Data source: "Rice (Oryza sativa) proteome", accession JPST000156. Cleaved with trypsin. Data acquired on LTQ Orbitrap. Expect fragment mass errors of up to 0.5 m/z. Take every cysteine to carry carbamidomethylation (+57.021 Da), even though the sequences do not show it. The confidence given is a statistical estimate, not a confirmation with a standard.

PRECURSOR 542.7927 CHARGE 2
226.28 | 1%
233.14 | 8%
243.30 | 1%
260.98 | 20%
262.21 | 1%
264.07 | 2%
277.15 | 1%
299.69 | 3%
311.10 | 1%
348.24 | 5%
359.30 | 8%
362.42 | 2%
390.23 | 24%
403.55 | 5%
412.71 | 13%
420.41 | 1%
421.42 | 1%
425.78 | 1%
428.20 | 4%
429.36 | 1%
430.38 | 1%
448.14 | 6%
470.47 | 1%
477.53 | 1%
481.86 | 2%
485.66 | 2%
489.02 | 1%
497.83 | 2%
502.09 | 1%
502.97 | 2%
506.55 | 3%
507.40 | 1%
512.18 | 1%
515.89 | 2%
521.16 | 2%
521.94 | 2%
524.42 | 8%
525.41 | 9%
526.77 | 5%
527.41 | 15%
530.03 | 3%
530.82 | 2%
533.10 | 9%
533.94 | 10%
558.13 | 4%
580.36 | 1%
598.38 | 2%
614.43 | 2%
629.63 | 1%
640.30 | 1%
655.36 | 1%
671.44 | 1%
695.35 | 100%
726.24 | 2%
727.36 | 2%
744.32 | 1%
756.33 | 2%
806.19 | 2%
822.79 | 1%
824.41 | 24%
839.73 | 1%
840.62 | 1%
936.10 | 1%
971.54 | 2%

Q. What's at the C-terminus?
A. R, that is, arginine.

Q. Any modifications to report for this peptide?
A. No modification to report.

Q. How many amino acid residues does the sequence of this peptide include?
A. It contains 10 residues.

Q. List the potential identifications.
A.
- IFEPAPAPSR (99%)

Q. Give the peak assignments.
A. 695.35 is y7; 824.41 is y8; 390.23 is b3; 260.98 is b2; 527.41 is y5; 412.71 is y8 2+; 533.94 is prec-H2O 2+; 233.14 is a2; 359.30 is y3; 348.24 is y7 2+; 558.13 is b5; 299.69 is y6 2+; 726.24 is b7

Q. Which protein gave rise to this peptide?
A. RNA helicase (LOC_Os03g19960, Q10MC7), residues 325 to 334 (not unique: other genes encoding it, 2).